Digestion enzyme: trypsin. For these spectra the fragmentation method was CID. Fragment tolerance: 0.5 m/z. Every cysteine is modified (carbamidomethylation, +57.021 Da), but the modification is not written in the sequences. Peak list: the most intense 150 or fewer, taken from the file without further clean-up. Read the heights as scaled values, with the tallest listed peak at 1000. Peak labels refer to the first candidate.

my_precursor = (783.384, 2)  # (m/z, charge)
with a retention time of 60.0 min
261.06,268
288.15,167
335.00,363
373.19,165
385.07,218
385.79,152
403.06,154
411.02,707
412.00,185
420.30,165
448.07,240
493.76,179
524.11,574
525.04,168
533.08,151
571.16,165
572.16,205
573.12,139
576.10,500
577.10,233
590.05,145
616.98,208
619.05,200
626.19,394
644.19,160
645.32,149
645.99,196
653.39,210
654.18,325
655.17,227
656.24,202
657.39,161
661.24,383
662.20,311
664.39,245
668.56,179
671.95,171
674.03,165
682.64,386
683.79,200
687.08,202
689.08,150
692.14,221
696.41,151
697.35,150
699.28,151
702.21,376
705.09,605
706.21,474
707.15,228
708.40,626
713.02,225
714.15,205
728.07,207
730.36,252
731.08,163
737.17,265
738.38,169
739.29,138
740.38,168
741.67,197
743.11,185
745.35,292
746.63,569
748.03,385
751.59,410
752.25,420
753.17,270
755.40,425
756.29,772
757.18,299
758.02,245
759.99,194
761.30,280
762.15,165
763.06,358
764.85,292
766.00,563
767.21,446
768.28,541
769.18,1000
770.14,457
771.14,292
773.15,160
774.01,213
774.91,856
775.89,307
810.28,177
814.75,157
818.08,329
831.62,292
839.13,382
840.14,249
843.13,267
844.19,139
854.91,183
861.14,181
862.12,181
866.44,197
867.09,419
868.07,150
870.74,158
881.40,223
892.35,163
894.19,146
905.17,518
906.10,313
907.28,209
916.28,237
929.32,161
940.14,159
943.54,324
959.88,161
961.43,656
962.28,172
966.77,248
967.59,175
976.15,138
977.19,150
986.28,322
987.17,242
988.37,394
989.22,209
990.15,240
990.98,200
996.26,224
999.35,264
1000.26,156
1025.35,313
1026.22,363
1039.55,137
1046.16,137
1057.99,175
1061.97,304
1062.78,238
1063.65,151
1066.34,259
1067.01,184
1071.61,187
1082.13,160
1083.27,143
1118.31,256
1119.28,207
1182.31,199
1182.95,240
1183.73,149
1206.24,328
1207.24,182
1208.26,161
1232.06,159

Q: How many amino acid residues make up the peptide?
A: Residue count: 13.

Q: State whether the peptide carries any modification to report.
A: No, there is none to report.

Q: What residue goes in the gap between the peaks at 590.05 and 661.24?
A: Gap: 71.19 | Match: alanine (A) | Residue mass: 71.04

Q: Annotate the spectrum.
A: {"705.09": "y5+", "905.17": "y7+", "576.10": "y4+", "748.03": "b7+", "661.24": "b6+", "335.00": "y2+", "818.08": "y6+", "1206.24": "y10+", "906.10": "y7+ isotope", "261.06": "b2+", "1118.31": "b10+", "990.15": "b9+", "448.07": "y3+", "577.10": "y4+ isotope", "1119.28": "b10+ isotope", "572.16": "b5-H2O+", "1207.24": "y10+ isotope", "861.14": "b8+", "590.05": "b5+", "976.15": "y8+"}

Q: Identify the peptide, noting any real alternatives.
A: LFVDDASLEQICR, 99%

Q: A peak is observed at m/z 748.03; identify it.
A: m/z 748.03, ion b7+, the first 7 residues (LFVDDAS), charge 1+.

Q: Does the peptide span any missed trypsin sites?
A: It has none.